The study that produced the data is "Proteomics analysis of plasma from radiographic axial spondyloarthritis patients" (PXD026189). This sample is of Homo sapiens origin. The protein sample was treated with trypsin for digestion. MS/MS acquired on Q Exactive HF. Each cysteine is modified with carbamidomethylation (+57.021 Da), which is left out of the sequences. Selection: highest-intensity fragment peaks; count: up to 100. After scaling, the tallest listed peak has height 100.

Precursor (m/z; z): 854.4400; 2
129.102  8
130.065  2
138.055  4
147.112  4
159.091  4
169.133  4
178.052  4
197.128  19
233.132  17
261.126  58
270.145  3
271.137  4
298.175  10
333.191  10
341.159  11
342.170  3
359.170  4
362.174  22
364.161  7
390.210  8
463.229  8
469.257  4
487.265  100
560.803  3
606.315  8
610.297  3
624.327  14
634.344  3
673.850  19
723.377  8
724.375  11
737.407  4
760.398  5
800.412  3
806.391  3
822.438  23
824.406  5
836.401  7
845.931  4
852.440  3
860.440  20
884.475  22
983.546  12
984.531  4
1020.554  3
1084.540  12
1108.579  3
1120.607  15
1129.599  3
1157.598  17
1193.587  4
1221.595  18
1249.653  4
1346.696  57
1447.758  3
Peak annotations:
m/z 129.102: y1-H2O
m/z 147.112: y1
m/z 159.091: imm. W
m/z 197.128: b2-CH4SO
m/z 233.132: a2
m/z 261.126: b2
m/z 298.175: b3-CH4SO
m/z 333.191: y2
m/z 341.159: internal PGW
m/z 362.174: b3
m/z 364.161: internal PEH
m/z 390.210: y3
m/z 463.229: internal PEHV
m/z 469.257: y4-H2O
m/z 487.265: y4
m/z 560.803: y9(2+)
m/z 610.297: internal PEHVF
m/z 624.327: y5
m/z 673.850: y11(2+)
m/z 723.377: internal PEHVFI
m/z 724.375: y12(2+)
m/z 737.407: y6
m/z 760.398: b7-CH4SO
m/z 806.391: b7-H2O
m/z 822.438: precursor-CH4SO(2+)
m/z 824.406: b7
m/z 845.931: precursor-NH3(2+)
m/z 884.475: y7
m/z 983.546: y8
m/z 1020.554: b9-CH4SO
m/z 1084.540: b9
m/z 1120.607: y9
m/z 1221.595: b10
m/z 1249.653: y10
m/z 1346.696: y11
m/z 1447.758: y12
Putative peptide: M[+15.9949]LTPEHVFIHPGWK (0.99)
Calculated mass: 1706.8603 Da
Mass error: +3.0 ppm
Matched intensity: 84%
Cleavages seen: 12 of 13
Protein: Complement C1s subcomponent (C1S, P09871)
Species: Homo sapiens
Precursor neutral mass: 1706.865 Da
Residues whose order the peaks leave open: M1-L2